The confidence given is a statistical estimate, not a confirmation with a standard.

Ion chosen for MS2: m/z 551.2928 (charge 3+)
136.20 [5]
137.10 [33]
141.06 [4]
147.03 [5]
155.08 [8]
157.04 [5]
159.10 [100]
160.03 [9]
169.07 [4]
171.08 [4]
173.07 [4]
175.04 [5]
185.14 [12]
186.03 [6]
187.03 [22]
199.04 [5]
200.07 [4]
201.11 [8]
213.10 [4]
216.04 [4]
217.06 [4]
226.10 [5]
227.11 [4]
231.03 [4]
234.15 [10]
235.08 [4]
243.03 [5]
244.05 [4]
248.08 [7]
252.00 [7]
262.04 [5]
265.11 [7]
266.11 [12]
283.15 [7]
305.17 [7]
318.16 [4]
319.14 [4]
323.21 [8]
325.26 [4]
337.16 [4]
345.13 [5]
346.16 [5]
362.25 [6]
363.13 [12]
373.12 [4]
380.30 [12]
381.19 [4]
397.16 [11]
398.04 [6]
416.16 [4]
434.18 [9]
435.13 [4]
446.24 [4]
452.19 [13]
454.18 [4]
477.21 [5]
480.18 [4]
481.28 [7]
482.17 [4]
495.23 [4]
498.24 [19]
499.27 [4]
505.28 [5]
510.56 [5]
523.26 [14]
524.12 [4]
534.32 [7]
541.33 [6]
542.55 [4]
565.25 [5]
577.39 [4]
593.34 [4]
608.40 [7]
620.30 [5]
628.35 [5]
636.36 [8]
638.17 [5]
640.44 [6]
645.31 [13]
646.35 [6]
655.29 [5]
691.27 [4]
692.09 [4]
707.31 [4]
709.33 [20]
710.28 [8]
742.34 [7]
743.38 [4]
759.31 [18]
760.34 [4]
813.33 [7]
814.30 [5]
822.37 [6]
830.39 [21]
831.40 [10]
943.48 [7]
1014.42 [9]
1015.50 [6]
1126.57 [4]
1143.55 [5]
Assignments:
- 159.10: a2
- 137.10: y1-H2O
- 187.03: b2
- 830.39: y7
- 709.33: b7
- 498.24: y4
- 759.31: y6
- 645.31: y5
- 380.30: y6++
- 266.11: y2-NH3
- 397.16: y3
- 831.40: y7 isotope
- 1014.42: y9
- 323.21: y5++
- 710.28: b7 isotope
- 155.08: y1
- 742.34: y6-NH3
- 283.15: y2
- 265.11: y2-H2O
- 943.48: y8
- 822.37: b8
- 1015.50: y9 isotope
- 646.35: y5 isotope
- 1143.55: y10
- 620.30: b6-H2O
- 743.38: y6-NH3 isotope
- 373.12: b4
- 169.07: b2-H2O
- 480.18: y4-H2O
- 499.27: y4 isotope
- 760.34: y6 isotope
Matches:
  SVADK[Label:13C(6)15N(2)]EAIANFTNQK[Label:13C(6)15N(2)] | 0.99
Formula: C58[13C]12H114N16[15N]4O25
Theoretical neutral mass: 1650.8548 Da
Precursor mass error: +1.1 ppm
Bond coverage: 12 of 14
Source protein: BMP-2-inducible protein kinase (BMP2K, Q9NSY1)
Species: Homo sapiens
Neutral mass: 1650.857 Da
Residues whose order the peaks leave open: S1-V2, A3-D4

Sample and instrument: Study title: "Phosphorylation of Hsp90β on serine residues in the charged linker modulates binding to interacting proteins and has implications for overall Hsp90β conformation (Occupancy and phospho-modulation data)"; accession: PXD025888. organism=Homo sapiens. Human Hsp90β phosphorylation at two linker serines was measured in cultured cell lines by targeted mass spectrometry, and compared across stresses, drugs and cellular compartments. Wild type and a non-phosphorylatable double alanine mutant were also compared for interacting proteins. The peptides were measured on Orbitrap Fusion. Fragment m/z values are accurate only to about 0.5.